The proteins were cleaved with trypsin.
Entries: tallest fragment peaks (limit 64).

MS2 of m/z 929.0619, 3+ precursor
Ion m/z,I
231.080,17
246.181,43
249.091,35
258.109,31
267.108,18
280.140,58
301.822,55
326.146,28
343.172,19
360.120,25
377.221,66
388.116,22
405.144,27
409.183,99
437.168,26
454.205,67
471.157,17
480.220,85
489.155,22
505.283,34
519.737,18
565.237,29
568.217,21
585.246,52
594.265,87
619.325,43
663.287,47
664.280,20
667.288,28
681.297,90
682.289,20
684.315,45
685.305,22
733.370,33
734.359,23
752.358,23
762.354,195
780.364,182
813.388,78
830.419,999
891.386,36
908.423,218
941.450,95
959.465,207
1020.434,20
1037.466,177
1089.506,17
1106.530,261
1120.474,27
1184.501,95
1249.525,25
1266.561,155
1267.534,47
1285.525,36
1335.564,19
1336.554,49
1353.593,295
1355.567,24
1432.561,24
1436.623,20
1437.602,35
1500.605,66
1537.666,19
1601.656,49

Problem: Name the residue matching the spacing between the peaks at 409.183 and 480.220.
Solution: The residue mass of alanine (A) is 71.037, which matches the gap of 71.037.

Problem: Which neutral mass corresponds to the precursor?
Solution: 2784.164 Da [(m/z − 1.00728) × 3].

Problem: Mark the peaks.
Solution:
246.181 → y2
377.221 → y3
505.283 → y4
619.325 → y5
733.370 → y6
830.419 → y7
959.465 → y8
1106.530 → y9
1266.561 → y10
1353.593 → y11
280.140 → b3
409.183 → b4
480.220 → b5
594.265 → b6
681.297 → b7
780.364 → b8
908.423 → b9
1037.466 → b10
1184.501 → b11
813.388 → y7-NH3
941.450 → y8-H2O
1089.506 → y9-NH3
1249.525 → y10-NH3
1436.623 → y12-CH4SO
663.287 → b7-H2O
762.354 → b8-H2O
1020.434 → b10-NH3
1267.534 → b12-H2O
231.080 → internal-M(ox)T-H2O
249.091 → internal-M(ox)T
258.109 → internal-QE
267.108 → internal-HE
326.146 → internal-PNN
405.144 → internal-QEM(ox)
454.205 → internal-PNNQ
585.246 → internal-PNNQM
684.315 → internal-PNNQMV

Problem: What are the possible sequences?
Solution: AAHEANSVQEM(ox)TM(ox)SC(cam)FEPNNQMVK
Probability: 99%

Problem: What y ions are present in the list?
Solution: y2, y3, y4, y5, y6, y7, y8, y9, y10 and y11.

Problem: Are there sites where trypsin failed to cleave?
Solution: Missed cleavages: none.

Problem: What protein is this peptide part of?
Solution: Tubulin alpha chain (SMACR_08161, A0A8S8ZBB6), residues 190 to 213.